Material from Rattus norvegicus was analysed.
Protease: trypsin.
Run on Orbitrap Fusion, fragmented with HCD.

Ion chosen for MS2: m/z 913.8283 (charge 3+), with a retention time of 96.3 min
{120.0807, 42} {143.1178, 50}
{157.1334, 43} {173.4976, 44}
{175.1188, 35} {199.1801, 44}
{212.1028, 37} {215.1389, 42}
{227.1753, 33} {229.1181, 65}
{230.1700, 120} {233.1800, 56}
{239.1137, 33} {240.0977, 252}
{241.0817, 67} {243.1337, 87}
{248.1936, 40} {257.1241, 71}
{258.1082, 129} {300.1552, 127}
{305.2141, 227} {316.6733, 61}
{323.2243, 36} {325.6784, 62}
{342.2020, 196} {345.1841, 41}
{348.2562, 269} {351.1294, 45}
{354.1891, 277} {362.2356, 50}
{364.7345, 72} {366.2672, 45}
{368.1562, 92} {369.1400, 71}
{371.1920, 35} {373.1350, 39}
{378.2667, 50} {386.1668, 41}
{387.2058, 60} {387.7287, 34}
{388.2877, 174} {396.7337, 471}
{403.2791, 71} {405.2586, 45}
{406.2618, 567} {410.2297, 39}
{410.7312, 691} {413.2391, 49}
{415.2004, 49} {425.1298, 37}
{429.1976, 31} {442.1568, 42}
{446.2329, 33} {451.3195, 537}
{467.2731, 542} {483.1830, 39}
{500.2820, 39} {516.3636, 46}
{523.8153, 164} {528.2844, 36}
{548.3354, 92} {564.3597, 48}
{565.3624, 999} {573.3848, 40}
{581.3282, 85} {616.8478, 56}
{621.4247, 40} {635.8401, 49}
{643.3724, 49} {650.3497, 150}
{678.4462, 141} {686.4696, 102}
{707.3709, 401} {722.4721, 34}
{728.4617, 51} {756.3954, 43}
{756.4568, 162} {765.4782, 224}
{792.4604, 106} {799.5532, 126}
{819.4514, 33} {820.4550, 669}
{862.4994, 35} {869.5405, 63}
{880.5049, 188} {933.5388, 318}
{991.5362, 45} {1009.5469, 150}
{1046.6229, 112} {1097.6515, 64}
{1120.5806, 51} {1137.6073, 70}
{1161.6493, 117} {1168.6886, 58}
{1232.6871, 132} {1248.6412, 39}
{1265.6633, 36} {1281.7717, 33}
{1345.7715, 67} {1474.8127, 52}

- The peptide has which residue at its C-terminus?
  Lysine, symbol K.

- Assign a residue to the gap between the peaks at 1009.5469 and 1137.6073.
  Observed 128.0604, residue mass 128.0586, matched to glutamine (Q).

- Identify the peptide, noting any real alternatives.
  [TMTpro]-TPM[Oxidation]GIILDALEQQEDSINK[TMTpro] (firm)

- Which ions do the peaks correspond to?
  199.1801 is int. II-CO | 215.1389 is int. LE-CO | 227.1753 is int. II | 229.1181 is int. LD | 240.0977 is int. EQ-H2O | 243.1337 is int. LE | 257.1241 is int. QQ | 258.1082 is int. EQ | 300.1552 is int. LDA | 305.2141 is cleaved tag | 342.2020 is int. ILD | 368.1562 is int. EQQ-H2O | 371.1920 is int. LEQ | 373.1350 is int. QED | 378.2667 is a1 | 386.1668 is int. EQQ | 406.2618 is b1 | 413.2391 is int. ILDA | 415.2004 is int. PM[Oxidation]GI | 429.1976 is int. DALE | 451.3195 is y1 | 528.2844 is int. PM[Oxidation]GII | 548.3354 is y2-NH3 | 565.3624 is y2 | 643.3724 is b4-CH4SO | 650.3497 is b3 | 678.4462 is y3 | 707.3709 is b4 | 756.4568 is b5-CH4SO | 765.4782 is y4 | 792.4604 is a5 | 820.4550 is b5 | 862.4994 is y5-H2O | 869.5405 is b6-CH4SO | 880.5049 is y5 | 933.5388 is b6 | 991.5362 is y6-H2O | 1009.5469 is y6 | 1046.6229 is b7 | 1097.6515 is b8-CH4SO | 1120.5806 is y7-NH3 | 1137.6073 is y7 | 1161.6493 is b8 | 1168.6886 is b9-CH4SO | 1232.6871 is b9 | 1248.6412 is y8-NH3 | 1265.6633 is y8 | 1281.7717 is b10-CH4SO | 1345.7715 is b10 | 1474.8127 is b11

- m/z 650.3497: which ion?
  The signal at m/z 650.3497 is annotated b3: the first 3 residues (TPM), charge 1+.

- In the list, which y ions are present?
  y1, y2, y3, y4, y5, y6, y7 and y8.